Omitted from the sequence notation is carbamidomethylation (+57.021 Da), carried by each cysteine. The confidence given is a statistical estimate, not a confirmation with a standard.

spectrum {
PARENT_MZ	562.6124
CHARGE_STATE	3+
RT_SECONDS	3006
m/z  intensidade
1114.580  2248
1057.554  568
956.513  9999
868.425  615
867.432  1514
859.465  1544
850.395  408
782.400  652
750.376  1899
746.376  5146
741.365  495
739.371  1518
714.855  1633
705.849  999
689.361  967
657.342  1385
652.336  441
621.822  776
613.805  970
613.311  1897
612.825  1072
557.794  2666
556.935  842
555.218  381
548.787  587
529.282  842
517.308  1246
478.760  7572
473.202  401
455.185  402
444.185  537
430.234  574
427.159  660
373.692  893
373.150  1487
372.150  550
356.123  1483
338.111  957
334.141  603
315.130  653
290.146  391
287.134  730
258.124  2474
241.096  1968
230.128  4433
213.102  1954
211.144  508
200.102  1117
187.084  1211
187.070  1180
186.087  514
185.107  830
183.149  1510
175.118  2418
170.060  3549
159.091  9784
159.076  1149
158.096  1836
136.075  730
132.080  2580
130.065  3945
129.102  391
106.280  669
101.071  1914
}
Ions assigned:
175.118  y1
290.146  y2
517.308  y4
689.361  y6
746.376  y7
373.692  y7++
859.465  y8
430.234  y8++
956.513  y9
478.760  y9++
1057.554  y10
529.282  y10++
1114.580  y11
557.794  y11++
621.822  y12++
657.342  y13++
714.855  y14++
750.376  y15++
258.124  b2
373.150  b3
444.185  b4
548.787  y11-H2O++
612.825  y12-H2O++
613.311  y12-NH3++
705.849  y14-H2O++
741.365  y15-H2O++
555.218  b5-NH3
230.128  a2
556.935  precursor-NH3+++
159.076  internal GT
183.149  internal PL-CO
186.087  internal QG
187.070  internal AD
200.102  internal AQ
211.144  internal PL
287.134  internal QGT
315.130  internal DAQ
372.150  internal DAQG
101.071  Q immonium
159.091  W immonium
Likeliest peptide: WADAQGTPLGGDKVDR
Match confidence: 99%
Other candidates: -
Mods: none
Elemental formula: C72H112N22O25
Precursor error: -0.9 ppm
Cleavages seen: 13 of 15
Observed mass: 1684.815 Da
Order taken from the database: G11-D12, K13-V14

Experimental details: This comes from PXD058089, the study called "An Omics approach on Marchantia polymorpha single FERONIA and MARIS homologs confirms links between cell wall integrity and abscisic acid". The sample under study is from Marchantia polymorpha. Sample details: run type: fraction series; material: thallus with rhizoids; pooled conditions: Tak-1, Tak-2, Mpfer-1, Mpmri-1; extract: strong cation exchange fractionation; fraction: SCX fraction 7. The digest was prepared with trypsin. The fragmentation method was HCD, and the measurements were made on Q Exactive Plus.